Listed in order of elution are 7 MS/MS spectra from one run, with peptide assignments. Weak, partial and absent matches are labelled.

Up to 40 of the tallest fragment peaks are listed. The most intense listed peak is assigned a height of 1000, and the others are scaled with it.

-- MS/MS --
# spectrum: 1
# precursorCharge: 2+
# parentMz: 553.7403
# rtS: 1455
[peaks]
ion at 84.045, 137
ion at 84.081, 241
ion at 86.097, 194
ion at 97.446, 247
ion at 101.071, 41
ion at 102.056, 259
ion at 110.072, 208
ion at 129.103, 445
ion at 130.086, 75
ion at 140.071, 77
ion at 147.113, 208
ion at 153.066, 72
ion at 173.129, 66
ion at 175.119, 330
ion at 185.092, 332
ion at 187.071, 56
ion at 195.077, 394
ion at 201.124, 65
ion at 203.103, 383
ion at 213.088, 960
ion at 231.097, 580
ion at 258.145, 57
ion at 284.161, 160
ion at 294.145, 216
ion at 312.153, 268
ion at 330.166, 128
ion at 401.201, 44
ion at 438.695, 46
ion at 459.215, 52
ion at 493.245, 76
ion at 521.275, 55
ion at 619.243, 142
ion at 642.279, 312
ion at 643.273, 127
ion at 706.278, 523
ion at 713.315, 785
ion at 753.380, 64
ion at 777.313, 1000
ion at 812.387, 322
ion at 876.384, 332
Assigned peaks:
y1 175.12
y3 459.22
y4 619.24
y5 706.28
y6 777.31
y7 876.38
y7++ 438.70
b2 231.10
b3 330.17
b4 401.20
y5-CH4SO 642.28
y6-CH4SO 713.32
y7-CH4SO 812.39
b2-H2O 213.09
b3-H2O 312.15
a1 102.06
a2 203.10
internal-TV-CO 173.13
internal-TV 201.12
internal-VAS 258.15
immonium H 110.07
Match: [Acetyl]-STVASC[Carbamidomethyl]M[Oxidation]HR [high]

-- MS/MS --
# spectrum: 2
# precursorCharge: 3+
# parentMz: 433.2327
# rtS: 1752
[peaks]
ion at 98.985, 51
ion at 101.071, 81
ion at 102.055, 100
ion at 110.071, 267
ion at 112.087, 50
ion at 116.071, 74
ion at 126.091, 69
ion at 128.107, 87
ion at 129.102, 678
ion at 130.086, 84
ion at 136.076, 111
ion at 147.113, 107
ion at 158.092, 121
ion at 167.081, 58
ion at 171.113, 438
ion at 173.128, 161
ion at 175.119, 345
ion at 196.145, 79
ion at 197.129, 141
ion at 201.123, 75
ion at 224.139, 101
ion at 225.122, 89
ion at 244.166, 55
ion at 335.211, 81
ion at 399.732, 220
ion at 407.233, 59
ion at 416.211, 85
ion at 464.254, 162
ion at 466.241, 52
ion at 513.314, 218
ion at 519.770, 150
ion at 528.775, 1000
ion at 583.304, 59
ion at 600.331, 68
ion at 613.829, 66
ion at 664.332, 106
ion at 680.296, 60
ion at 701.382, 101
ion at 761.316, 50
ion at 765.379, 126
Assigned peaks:
y1 175.12
y4 513.31
y5++ 335.21
y6++ 399.73
y7++ 464.25
y8++ 528.78
y1-NH3 158.09
y8-H2O++ 519.77
b2-H2O 224.14
b2-NH3 225.12
immonium Q 101.07
immonium E 102.06
immonium R-NH3 112.09
Match: [Acetyl]-AKEEERPQIR [moderate] / AK[Acetyl]EEERPQIR [very low]
Same sequence; the site is what is uncertain.

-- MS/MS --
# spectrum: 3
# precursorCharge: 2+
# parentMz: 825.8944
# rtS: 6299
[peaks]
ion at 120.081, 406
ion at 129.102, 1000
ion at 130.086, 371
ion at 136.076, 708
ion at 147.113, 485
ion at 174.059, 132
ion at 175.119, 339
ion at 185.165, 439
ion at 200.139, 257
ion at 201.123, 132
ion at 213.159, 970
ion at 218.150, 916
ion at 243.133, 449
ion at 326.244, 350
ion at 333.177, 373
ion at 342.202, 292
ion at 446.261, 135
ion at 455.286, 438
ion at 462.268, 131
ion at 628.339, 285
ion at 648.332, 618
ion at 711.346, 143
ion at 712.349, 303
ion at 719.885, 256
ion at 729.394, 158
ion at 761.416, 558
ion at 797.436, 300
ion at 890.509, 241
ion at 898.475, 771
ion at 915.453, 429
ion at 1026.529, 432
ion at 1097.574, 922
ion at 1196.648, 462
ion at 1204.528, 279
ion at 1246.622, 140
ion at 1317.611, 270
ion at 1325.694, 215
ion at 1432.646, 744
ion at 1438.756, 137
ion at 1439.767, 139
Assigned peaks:
y1 175.12
y5 628.34
y6 729.39
y8 915.45
y11 1246.62
y6-NH3 712.35
immonium F 120.08
Match: [Acetyl]-QSFTMVADTPENLR [very low]

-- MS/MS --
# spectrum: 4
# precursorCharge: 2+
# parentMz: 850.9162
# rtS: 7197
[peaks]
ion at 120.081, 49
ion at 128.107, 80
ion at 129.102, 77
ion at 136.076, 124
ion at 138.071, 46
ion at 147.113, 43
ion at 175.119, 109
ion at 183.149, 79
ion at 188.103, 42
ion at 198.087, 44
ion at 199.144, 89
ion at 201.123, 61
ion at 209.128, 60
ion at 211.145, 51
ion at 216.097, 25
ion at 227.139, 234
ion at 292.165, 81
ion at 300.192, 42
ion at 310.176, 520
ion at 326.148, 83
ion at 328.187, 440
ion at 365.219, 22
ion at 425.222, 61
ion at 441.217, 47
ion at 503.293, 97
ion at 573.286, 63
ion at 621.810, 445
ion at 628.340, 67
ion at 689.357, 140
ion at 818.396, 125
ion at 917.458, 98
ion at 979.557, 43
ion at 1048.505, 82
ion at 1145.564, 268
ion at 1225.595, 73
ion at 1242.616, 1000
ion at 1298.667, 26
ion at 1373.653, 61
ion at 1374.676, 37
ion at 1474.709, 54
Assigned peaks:
y1 175.12
y5 503.29
y7 689.36
y8 818.40
y10 1048.51
y11 1145.56
y11++ 573.29
y12 1242.62
y12++ 621.81
y13 1373.65
y14 1474.71
b2 227.14
b3 328.19
y12-NH3 1225.60
b2-H2O 209.13
b3-H2O 310.18
b4-H2O 441.22
a1 128.11
a2 199.14
a3 300.19
internal-PPMV 425.22
Match: [Acetyl]-LATMPPMVEGEGLASR [high]

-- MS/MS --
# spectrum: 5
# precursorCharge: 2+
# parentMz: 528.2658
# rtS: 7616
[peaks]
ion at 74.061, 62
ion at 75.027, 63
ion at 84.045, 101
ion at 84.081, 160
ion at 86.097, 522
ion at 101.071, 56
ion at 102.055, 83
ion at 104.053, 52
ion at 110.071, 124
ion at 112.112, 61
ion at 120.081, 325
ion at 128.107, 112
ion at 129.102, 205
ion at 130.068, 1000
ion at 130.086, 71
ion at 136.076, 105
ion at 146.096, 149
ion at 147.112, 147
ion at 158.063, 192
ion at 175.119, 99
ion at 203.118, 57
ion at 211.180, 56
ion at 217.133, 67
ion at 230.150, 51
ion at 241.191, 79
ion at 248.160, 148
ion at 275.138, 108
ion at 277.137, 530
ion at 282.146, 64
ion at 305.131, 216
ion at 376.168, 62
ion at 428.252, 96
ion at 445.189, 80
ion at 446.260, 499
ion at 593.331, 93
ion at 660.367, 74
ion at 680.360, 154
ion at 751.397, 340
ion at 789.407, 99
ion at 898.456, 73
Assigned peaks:
y1 147.11
y2 248.16
y4 446.26
y5 593.33
y6 680.36
y7 751.40
b1 158.06
b2 305.13
b3 376.17
y1-H2O 129.10
y1-NH3 130.09
y2-H2O 230.15
y4-H2O 428.25
b4-H2O 445.19
a1 130.07
a2 277.14
immonium T 74.06
immonium K-NH3 84.08
immonium M 104.05
immonium F 120.08
Match: [Delta:H(2)C(2)]-MFASFPTTK [high]

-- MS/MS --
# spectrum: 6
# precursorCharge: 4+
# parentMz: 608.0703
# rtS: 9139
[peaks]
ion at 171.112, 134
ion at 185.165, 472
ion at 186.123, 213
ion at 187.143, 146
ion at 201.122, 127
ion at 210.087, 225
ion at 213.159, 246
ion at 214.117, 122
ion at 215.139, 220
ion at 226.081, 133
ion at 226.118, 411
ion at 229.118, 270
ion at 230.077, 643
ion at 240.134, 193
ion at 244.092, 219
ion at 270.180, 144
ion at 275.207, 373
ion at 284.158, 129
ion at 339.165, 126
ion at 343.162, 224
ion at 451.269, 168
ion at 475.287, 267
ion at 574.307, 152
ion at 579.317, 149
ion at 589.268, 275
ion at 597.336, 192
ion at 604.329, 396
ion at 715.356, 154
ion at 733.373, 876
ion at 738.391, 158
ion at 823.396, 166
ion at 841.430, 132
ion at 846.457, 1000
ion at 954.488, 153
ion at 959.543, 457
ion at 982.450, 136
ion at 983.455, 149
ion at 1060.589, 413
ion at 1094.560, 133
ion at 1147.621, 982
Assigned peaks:
y2 275.21
y4 475.29
y5 604.33
y6 733.37
y7 846.46
y8 959.54
y9 1060.59
y10 1147.62
y10++ 574.31
y13++ 738.39
y6-H2O 715.36
b7-H2O 823.40
internal-NV-CO 186.12
internal-TL-CO 187.14
internal-LD-CO 201.12
internal-NV 214.12
internal-TL 215.14
internal-NE-H2O 226.08
internal-LD 229.12
internal-DN 230.08
internal-NE 244.09
internal-LDN 343.16
Match: [Carbamyl]-ANKLQNELDNVSTLLEEAEKK [low]

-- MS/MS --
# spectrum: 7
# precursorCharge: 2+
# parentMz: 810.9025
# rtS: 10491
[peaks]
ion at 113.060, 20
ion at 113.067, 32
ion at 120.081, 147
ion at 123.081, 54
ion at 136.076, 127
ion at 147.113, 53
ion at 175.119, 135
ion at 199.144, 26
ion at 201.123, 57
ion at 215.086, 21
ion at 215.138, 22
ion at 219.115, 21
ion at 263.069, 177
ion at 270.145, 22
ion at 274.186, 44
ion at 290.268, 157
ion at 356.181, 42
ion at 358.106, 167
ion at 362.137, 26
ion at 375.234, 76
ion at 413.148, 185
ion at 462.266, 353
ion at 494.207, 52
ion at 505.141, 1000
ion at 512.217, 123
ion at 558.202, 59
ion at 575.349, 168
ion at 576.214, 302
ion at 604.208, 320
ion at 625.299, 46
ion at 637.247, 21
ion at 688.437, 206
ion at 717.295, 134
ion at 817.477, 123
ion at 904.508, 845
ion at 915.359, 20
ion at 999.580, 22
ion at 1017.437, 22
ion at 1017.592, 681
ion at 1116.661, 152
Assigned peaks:
y1 175.12
y2 274.19
y3 375.23
y4 462.27
y5 575.35
y6 688.44
y7 817.48
y8 904.51
y9 1017.59
y10 1116.66
b3 358.11
b4 505.14
b5 604.21
b6 717.30
y9-H2O 999.58
b8-H2O 915.36
a2 215.09
a5 576.21
internal-IS 201.12
internal-DM[Oxidation] 263.07
internal-VDM[Oxidation] 362.14
Match: C[Pyro-carbamidomethyl]VDM[Oxidation]VISELISTVR [moderate]

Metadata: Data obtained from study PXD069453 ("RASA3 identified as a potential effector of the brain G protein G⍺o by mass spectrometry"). Species sampled: Mus musculus. Sample details: material: whole brain lysate immunoprecipitate; treatment: control IgG IP; extract: gel plug in-gel tryptic digest. The protein sample was treated with trypsin for digestion. Fragmentation was carried out by HCD, with Q Exactive Plus as the instrument.